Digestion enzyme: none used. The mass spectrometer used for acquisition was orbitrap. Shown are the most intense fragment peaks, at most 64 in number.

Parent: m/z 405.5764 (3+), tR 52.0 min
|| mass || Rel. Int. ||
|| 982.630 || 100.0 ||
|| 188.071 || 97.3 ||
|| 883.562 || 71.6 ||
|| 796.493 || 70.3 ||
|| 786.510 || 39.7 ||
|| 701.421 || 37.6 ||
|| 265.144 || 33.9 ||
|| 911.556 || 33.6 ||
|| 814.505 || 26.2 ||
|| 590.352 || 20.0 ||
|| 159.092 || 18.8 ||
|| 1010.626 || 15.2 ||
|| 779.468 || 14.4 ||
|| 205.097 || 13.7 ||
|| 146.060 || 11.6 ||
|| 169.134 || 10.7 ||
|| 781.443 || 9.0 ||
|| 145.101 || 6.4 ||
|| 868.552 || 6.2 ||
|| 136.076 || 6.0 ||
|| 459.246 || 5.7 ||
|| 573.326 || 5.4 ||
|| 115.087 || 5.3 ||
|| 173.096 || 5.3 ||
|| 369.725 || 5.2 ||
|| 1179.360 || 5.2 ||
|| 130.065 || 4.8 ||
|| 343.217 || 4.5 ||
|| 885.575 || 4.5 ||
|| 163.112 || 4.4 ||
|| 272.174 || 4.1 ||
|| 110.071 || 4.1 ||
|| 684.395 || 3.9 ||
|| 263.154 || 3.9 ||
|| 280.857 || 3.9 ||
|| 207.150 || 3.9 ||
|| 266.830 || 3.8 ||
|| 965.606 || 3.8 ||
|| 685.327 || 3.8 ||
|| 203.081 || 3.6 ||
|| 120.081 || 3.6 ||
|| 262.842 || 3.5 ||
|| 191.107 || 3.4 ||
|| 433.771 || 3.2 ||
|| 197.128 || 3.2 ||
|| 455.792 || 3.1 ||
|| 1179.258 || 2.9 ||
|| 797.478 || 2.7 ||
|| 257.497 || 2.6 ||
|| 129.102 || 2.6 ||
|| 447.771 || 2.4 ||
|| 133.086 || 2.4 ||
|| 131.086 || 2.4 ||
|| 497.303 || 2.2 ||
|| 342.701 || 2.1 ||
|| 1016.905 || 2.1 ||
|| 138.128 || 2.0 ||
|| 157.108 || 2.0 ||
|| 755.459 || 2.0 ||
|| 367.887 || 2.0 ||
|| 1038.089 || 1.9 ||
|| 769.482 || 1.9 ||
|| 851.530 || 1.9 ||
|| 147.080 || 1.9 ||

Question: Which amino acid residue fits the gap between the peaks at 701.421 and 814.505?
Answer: Difference 113.084, in line with leucine or isoleucine (L/I) (residue mass 113.084).

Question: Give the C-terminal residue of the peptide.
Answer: Tryptophan, symbol W.

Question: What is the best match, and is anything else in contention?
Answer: RRYPKLPVW
Conf.: confident

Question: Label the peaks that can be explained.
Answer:
136.076 → immonium Y
157.108 → b2++
159.092 → immonium W
205.097 → y1
342.701 → b5-NH3++
447.771 → b7-NH3++
459.246 → b3-NH3
497.303 → b8-NH3++
573.326 → b4
684.395 → b5-NH3
701.421 → b5
786.510 → a6
796.493 → b6-H2O
797.478 → b6-NH3
814.505 → b6
883.562 → a7
911.556 → b7
982.630 → a8
1010.626 → b8